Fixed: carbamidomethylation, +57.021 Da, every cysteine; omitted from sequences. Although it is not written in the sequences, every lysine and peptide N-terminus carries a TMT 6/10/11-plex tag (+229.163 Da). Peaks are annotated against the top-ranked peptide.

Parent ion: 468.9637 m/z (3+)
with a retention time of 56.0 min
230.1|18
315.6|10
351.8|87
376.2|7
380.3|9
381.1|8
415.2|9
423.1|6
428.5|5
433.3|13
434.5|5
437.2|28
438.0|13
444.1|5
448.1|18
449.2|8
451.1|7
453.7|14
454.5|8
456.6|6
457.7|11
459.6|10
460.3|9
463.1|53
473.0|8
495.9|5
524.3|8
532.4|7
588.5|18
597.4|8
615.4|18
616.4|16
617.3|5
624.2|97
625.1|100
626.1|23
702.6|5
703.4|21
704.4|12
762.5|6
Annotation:
  376.2 y1
  433.3 y2
  532.4 y3
  703.4 y5
  702.6 b2
  351.8 b2++
  380.3 b3++
  437.2 b4++
  415.2 y2-H2O
  463.1 prec-H2O+++
  434.5 y2 13C
  704.4 y5 13C
Top hit: KN(deam)GNVGK (0.95)
Formula: C53[13C]12H112N13[15N]3O17
Theoretical neutral mass: 1403.8705 Da
Share of listed intensity explained: 35%
Bond coverage: 5 of 6
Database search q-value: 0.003
Species: Homo sapiens
Residues the ladder does not order: K1-N2

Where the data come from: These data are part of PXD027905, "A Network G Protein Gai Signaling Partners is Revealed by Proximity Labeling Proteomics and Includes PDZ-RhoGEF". Sample species: Homo sapiens. Protein cleavage by trypsin. Spectra were recorded on Orbitrap Fusion using CID fragmentation. Expect fragment mass errors of up to 0.5 m/z.